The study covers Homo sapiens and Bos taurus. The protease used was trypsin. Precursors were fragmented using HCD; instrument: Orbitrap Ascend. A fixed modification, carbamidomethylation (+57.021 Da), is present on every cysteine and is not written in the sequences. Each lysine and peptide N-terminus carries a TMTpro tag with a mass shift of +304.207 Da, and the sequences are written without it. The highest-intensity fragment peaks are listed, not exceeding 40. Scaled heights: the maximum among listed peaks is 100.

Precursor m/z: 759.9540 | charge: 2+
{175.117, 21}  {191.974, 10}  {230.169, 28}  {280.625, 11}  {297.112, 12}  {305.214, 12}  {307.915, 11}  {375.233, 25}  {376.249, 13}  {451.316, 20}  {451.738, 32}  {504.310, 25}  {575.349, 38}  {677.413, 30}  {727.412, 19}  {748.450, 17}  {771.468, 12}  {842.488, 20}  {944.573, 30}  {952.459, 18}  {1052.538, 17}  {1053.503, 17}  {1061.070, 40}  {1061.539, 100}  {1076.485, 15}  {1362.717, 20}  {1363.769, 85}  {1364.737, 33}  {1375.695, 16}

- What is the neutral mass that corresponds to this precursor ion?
  1517.893 Da [(m/z − 1.00728) × 2].

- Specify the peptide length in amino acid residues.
  Number of residues: 10.

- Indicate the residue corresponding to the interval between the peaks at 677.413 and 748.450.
  Between the peaks lies a gap of 71.037, matching alanine (A), for which the residue mass is 71.037.

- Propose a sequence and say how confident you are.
  #1 AGAAPVAPEK | 99%

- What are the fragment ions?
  {"305.21": "whole tag", "376.25": "b1", "451.32": "y1", "504.31": "b3", "575.35": "b4", "677.41": "y3", "748.45": "y4", "771.47": "b6", "944.57": "y6"}

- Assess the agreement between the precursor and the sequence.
  Compared with the calculated m/z (759.9604), the error amounts to -8.4 ppm.

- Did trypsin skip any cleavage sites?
  No, none.